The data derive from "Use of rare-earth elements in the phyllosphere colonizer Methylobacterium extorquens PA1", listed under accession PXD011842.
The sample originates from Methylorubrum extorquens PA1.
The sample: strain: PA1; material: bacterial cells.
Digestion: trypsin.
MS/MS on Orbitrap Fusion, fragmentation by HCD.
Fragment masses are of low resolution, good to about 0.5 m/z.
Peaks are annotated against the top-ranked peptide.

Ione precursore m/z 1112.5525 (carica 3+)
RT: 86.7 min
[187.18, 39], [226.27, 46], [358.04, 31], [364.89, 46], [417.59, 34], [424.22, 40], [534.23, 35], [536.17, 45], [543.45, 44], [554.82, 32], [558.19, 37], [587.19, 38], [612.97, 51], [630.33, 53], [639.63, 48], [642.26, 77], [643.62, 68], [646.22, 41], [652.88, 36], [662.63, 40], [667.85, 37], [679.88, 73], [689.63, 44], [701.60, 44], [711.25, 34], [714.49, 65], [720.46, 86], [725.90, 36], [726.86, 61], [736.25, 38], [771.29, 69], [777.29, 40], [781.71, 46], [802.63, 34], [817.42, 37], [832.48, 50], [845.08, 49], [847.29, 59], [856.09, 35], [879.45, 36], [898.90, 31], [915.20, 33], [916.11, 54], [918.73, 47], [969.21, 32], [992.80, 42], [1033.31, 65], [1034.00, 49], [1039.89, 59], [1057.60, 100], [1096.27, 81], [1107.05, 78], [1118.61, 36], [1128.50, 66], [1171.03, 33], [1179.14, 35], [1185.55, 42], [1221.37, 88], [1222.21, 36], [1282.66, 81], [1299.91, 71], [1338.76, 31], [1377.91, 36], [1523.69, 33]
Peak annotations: 424.22 b3; 856.09 b15++; 898.90 y16++; 1128.50 y9; 1185.55 y10; 1221.37 b10; 1222.21 b10 isotope; 1282.66 y11
Suggested sequence: M[Oxidation]YIHTSFPNNTFALGLDDPGTILWQDKPK, probability 0.90
Elemental formula: C153H227N37O45S
Mass error: +0.7 ppm
Cleavages seen: 7 of 28
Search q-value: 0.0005
Protein: Methanol dehydrogenase, alpha subunit (mxaF, A0A1P8QPB7)
Location: 92-120
Precursor neutral mass: 3334.636 Da
Residues whose order the peaks leave open: M1-I3, H4-N10, T11-A13, L14-G15, L16-D18, T21-K29